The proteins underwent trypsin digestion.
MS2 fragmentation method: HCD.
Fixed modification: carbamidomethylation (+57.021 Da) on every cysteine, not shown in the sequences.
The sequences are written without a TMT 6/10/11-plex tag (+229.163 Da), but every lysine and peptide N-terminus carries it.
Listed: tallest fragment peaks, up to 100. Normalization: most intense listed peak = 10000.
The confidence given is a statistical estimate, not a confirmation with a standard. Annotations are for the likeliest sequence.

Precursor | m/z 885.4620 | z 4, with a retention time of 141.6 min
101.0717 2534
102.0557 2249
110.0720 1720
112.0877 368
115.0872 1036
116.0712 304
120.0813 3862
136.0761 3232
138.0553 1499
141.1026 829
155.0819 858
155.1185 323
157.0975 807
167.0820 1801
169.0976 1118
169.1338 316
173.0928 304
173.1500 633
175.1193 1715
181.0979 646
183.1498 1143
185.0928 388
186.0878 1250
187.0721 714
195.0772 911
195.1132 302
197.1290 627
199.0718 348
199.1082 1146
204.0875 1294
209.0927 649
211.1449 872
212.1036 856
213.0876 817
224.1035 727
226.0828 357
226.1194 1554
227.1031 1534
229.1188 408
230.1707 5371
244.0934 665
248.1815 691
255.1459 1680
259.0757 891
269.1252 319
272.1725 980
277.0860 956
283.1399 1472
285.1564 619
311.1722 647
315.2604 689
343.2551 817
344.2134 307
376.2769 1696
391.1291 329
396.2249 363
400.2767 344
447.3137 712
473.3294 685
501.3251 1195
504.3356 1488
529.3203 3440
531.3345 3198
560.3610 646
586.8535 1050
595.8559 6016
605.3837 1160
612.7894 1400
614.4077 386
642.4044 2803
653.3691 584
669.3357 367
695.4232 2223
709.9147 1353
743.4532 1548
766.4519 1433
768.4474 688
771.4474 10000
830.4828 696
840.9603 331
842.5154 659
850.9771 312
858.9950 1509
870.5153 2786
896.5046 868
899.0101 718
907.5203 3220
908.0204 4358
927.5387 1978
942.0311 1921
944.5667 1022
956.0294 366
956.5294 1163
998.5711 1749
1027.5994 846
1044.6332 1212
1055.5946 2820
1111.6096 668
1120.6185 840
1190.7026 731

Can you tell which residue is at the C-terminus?
Arginine, i.e. R.

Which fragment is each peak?
175.1193: y1 +R, 272.1725: y2 +P, 695.4232: y6, 531.3345: y9(2+) +PIR, 1190.7026: y10 +E, 595.8559: y10(2+), 653.3691: y11(2+) +D, 709.9147: y12(2+) +I, 766.4519: y13(2+) +I, 830.4828: y14(2+) +Q, 858.9950: y15(2+) +G, 907.5203: y16(2+) +P, 343.2551: b1 +I, 400.2767: b2 +G, 529.3203: b3 +E, 642.4044: b4 +L, 771.4474: b5 +E, 870.5153: b6 +V, 927.5387: b7 +G, 1055.5946: b8 +Q, 255.1459: y2-17, 1044.6332: y9-17, 586.8535: y10-18(2+), 899.0101: y16-17(2+), 942.0311: y17-98(2+), 998.5711: y18-98(2+), 315.2604: a1, 501.3251: a3, 614.4077: a4, 743.4532: a5, 842.5154: a6, 1027.5994: a8, 155.0819: PG internal, 157.0975: VG internal, 169.1338: PV-28 internal, 183.1498: PI-28 internal, 186.0878: GQ internal, 187.0721: GE internal, 197.1290: PV internal, 199.1082: EP-28 internal, 209.0927: EP-18 internal, 211.1449: PI internal, 226.0828: EN-18 internal, 227.1031: EP internal, 229.1188: EV internal, 244.0934: EN internal, 259.0757: M(ox)E-18 internal, 277.0860: M(ox)E internal, 283.1399: PGQ internal, 285.1564: VGQ internal, 311.1722: PVN internal, 391.1291: M(ox)EN internal, 396.2249: PGQI internal, 101.0717: imm Q, 102.0557: imm E, 112.0877: imm R-17, 230.1707: cleaved tag, 908.0204: y16(2+)+i

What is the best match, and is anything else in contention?
IGELEVGQM(ox)ENIS(ph)PGQIIDEPIRPVNIPR
Reliability: almost certain
Competing matches: none

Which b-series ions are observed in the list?
b1, b2, b3, b4, b5, b6, b7 and b8.

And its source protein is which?
Unconventional myosin-Va (Myo5a, Q99104), residues 1438 to 1466.

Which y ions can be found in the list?
y1, y2, y6, y9, y10, y11, y12, y13, y14, y15 and y16.